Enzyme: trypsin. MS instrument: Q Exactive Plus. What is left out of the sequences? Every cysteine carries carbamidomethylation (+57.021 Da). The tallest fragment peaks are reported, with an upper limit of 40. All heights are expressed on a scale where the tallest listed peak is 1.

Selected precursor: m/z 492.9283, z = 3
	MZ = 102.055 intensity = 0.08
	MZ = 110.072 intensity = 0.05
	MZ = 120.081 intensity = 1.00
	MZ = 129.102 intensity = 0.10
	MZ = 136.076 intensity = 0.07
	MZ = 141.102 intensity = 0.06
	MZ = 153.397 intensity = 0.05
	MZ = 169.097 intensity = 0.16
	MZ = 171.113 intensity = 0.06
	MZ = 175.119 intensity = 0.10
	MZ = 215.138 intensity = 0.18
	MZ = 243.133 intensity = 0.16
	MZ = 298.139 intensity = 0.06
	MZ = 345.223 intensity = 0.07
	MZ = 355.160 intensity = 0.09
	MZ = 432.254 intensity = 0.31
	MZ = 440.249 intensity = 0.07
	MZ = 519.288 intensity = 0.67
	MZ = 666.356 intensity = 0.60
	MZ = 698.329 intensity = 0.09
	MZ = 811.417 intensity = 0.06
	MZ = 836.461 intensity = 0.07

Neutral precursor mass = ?
1475.763 Da, where the mass equals 3 times (m/z − 1.00728).

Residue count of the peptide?
The peptide is 14 residues long.

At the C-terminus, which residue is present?
R = arginine.

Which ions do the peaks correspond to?
mz,ion
175.12,y1+
345.22,y3+
432.25,y4+
519.29,y5+
666.36,y6+
836.46,y8+
243.13,b2+
698.33,b7+
811.42,b8+
215.14,a2+
141.10,int. PA-CO
169.10,int. PA
171.11,int. GL
298.14,int. PAE
355.16,int. PAEG
102.06,immonium E
120.08,immonium F

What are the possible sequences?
{"LETPAEGLFSSLGR": "high, 99%"}